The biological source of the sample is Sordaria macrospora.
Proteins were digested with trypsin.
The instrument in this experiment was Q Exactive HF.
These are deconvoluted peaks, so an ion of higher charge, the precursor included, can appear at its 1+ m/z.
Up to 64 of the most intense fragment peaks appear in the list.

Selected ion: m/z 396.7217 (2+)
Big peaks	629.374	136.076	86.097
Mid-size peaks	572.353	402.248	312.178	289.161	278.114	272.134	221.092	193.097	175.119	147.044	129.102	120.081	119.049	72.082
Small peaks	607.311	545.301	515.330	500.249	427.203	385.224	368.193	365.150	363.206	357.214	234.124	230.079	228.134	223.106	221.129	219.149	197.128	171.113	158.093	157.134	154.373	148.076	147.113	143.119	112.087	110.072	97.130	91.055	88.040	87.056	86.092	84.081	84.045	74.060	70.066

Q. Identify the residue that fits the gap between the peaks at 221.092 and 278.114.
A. The distance between the peaks is 57.022, which fits the residue mass of glycine (G), 57.021.

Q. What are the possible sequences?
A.
- YGGLLNR (prob. 99%)

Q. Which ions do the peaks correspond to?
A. 86.097 -> imm L/I, 87.056 -> imm N, 112.087 -> imm R-NH3, 136.076 -> imm Y, 143.119 -> GL-CO internal, 158.093 -> y1-NH3+, 171.113 -> GL internal, 175.119 -> y1+, 193.097 -> a2+, 221.092 -> b2+, 228.134 -> LN internal, 272.134 -> y2-NH3+, 278.114 -> b3+, 289.161 -> y2+, 385.224 -> y3-NH3+, 402.248 -> y3+, 515.330 -> y4+, 572.353 -> y5+, 629.374 -> y6+